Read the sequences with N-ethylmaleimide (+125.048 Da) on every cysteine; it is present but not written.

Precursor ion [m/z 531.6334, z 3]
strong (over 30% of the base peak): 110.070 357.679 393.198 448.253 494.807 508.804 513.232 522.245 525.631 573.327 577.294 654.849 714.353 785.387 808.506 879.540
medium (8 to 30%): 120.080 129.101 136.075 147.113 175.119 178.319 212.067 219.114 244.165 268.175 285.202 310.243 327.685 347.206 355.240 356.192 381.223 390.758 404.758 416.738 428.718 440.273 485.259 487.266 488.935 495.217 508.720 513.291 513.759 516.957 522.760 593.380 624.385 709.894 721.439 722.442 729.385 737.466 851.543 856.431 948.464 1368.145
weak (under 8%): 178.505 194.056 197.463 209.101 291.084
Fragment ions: 175.119 [y1]; 347.206 [y3]; 448.253 [y4]; 577.294 [y5]; 714.353 [y6]; 357.679 [y6^2]; 785.387 [y7]; 393.198 [y7^2]; 856.431 [y8]; 428.718 [y8^2]; 485.259 [y9^2]; 654.849 [y12^2]; 488.935 [y13^3]; 285.202 [b2]; 624.385 [b5]; 737.466 [b6]; 808.506 [b7]; 404.758 [b7^2]; 879.540 [b8]; 440.273 [b8^2]; 508.804 [b9^2]; 573.327 [b10^2]; 709.894 [b13^2]; 268.175 [b2-17]; 851.543 [a8]; 525.631 [precursor-18^3]; 209.101 [internal-AH]; 110.070 [imm H]
Assignment: KRPLELAAHETATR - 0.99
Mods: none
Theoretical neutral mass: 1591.8794 Da
Share of listed intensity explained: 64%
Bonds covered: 10 of 13
Measured neutral mass: 1591.878 Da
Order not fixed by the main ion series: P3-E5, A12-T13

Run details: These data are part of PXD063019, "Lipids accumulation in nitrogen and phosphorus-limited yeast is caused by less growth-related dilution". The study's record names Yarrowia lipolytica and Rhodotorula toruloides. Protease: trypsin. Peptides were fragmented with HCD.